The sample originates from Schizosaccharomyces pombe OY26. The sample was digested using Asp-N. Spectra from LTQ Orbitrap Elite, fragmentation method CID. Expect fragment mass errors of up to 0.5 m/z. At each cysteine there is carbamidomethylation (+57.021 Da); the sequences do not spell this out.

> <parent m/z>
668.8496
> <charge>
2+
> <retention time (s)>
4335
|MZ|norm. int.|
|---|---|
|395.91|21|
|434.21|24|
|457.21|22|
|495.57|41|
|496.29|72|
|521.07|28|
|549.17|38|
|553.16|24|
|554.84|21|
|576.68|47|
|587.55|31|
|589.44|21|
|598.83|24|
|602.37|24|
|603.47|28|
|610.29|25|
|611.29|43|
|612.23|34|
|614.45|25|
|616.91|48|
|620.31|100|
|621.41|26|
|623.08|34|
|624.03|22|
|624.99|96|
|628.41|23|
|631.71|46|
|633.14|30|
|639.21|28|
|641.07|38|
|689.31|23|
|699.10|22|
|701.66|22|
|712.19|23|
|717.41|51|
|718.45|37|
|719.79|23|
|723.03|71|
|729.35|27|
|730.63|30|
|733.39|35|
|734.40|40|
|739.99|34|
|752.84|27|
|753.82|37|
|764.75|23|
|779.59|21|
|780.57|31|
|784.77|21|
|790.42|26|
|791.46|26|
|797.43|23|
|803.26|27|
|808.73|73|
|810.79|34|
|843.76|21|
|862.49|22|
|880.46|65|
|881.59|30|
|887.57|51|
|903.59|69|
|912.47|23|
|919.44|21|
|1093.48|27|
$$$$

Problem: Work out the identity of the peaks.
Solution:
m/z 434.21: y4
m/z 620.31: y5 +W
m/z 733.39: y6 +I
m/z 880.46: y7 +F
m/z 1093.48: y9 +NV
m/z 611.29: y10^2 +K
m/z 457.21: b4
m/z 717.41: b6 +FI
m/z 903.59: b7 +W
m/z 862.49: y7-H2O
m/z 621.41: y5 isotope
m/z 881.59: y7 isotope

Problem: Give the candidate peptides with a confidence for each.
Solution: DKNVFIWTKEG, probability 0.99

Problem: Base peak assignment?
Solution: The annotation at m/z 620.31 is y5, which stands for the last 5 residues (WTKEG), charge 1+.